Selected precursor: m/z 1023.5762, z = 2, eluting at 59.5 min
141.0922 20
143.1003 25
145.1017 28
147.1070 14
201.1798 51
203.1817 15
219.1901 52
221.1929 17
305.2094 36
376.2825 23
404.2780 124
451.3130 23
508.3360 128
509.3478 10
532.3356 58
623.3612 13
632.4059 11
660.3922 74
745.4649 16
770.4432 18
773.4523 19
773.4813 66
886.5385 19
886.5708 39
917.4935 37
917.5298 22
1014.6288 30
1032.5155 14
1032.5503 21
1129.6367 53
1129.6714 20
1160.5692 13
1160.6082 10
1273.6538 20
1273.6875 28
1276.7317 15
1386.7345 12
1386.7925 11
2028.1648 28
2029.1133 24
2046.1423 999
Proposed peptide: [iTRAQ8plex]-VQQLLQDFFN[Deamidated]GK[iTRAQ8plex] (very strong)
Mods: an iTRAQ 8-plex tag on the N-terminus, deamidation on N10 and an iTRAQ 8-plex tag on K12
Molecular formula: C80[13C]14H148N22[15N]2O26
Theoretical neutral mass: 2045.1407 Da
Mass error: -1.4 ppm
Matched intensity: 80%
Bonds covered: 11 of 11
Neutral mass: 2045.138 Da
Residues the ladder does not order: none
Assignments:
451.3130,y1
508.3360,y2
623.3612,y3
770.4432,y4
917.4935,y5
1032.5155,y6
1160.6082,y7
1273.6875,y8
1386.7345,y9
404.2780,b1
532.3356,b2
660.3922,b3
773.4813,b4
886.5708,b5
1014.6288,b6
1129.6367,b7
1276.7317,b8
376.2825,a1
632.4059,a3
2046.1423,p
305.2094,tag ion

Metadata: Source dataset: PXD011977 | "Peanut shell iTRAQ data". The specimen is from Arachis hypogaea. Recorded for this sample: run type: fraction series; material: shell; extract: high-pH reversed-phase peptide fraction; itraq channels: mixed treatment conditions. Proteins were cut into peptides with trypsin. Data acquired on TripleTOF 5600.